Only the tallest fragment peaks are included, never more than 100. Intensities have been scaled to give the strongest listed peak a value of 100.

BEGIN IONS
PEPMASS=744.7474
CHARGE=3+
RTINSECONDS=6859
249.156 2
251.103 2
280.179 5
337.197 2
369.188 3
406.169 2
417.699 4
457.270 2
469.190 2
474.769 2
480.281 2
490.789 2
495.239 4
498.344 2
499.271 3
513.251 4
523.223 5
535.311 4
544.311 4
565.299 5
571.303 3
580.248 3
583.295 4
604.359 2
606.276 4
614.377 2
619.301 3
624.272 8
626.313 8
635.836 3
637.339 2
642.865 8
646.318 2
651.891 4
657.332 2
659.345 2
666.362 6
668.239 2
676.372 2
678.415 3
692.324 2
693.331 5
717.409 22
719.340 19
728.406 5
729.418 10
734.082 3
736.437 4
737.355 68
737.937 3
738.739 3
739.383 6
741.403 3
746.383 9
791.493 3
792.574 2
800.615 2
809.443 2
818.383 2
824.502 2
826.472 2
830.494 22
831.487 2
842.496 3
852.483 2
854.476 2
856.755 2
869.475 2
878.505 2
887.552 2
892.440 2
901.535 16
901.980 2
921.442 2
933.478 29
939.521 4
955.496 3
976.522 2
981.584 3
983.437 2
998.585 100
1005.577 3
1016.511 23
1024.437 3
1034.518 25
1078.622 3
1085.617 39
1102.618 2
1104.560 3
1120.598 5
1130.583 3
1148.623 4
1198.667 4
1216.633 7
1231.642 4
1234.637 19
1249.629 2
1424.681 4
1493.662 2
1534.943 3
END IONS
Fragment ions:
717.409	y6
830.494	y7 +L
901.535	y8 +A
998.585	y9 +P
1085.617	y10 +S
523.223	b4
624.272	b5 +T
737.355	b6 +L
933.478	b8 +PV
1034.518	b9 +T
1234.637	b11 +LS
490.789	y9-H2O++
719.340	b6-H2O
1016.511	b9-H2O
1130.583	b10-NH3
565.299	b10-H2O++
1216.633	b11-H2O
738.739	precursor-H2O+++
626.313	PALSQE internal
Sequence: [Acetyl]-SQQHTLPVTLSPALSQELLK (99%)
Formula: C99H166N26O32
Bonds covered: 10 of 19
Protein match: Involucrin (IVL, P07476)
Residues: 2-21
Residues whose order the peaks leave open: S1-H4, P7-V8, S15-K20

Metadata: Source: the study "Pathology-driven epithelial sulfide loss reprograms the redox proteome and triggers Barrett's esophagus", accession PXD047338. Biological source: Homo sapiens. Experimental condition: material: esophageal biopsy. Proteins were proteolysed with trypsin. Recorded on timsTOF Pro 2.